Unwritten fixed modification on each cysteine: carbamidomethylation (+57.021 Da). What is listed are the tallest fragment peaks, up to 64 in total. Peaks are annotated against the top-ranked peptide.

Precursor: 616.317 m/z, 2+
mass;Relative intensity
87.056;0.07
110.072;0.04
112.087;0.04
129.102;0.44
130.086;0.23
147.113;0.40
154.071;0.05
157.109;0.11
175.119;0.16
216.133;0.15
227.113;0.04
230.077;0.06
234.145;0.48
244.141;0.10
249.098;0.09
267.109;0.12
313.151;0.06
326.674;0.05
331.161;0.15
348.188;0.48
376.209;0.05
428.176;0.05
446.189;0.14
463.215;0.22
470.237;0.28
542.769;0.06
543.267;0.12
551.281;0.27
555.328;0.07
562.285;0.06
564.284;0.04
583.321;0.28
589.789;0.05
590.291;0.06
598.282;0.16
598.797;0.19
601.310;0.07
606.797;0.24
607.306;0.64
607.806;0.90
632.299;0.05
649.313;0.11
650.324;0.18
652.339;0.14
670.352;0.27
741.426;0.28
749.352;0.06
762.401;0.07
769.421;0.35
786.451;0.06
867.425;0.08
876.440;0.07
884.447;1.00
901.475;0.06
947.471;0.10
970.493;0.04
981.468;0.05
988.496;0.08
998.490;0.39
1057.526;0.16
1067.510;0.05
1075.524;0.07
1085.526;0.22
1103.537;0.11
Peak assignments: 884.447 b8; 607.806 parent-NH3^2; 348.188 y3; 234.145 y2; 129.102 y1-H2O; 147.113 y1; 998.490 b9; 769.421 b7; 470.237 b4; 741.426 a7; 583.321 b5; 670.352 b6; 130.086 y1-NH3; 463.215 y4; 1085.526 b10; 1057.526 y10-H2O; 216.133 y2-H2O; 331.161 y3-NH3; 652.339 b6-H2O; 446.189 y4-NH3; 543.267 b10^2; 649.313 y6; 244.141 b2; 988.496 y9; 867.425 b8-NH3; 1075.524 y10; 87.056 N immonium; 555.328 a5; 762.401 y7; 230.077 int(DN); 562.285 y5; 376.209 b7-H2O^2; 1067.510 b10-H2O; 981.468 b9-NH3; 326.674 b6-H2O^2; 227.113 b2-NH3; 970.493 y9-H2O; 112.087 R-NH3 immonium
Possible identities:
1) RSPELSVDNSK, 99%
Formula: C50H86N16O20
Matched intensity: 72%
Organism: Segatella baroniae
Precursor neutral mass: 1230.619 Da
Order taken from the database: P3-E4

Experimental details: The biological material was derived from Segatella baroniae B14. Conditions of this sample: strain: B14; material: cells; medium: M2-B. The protease here was trypsin. Measured on Q Exactive HF (HCD).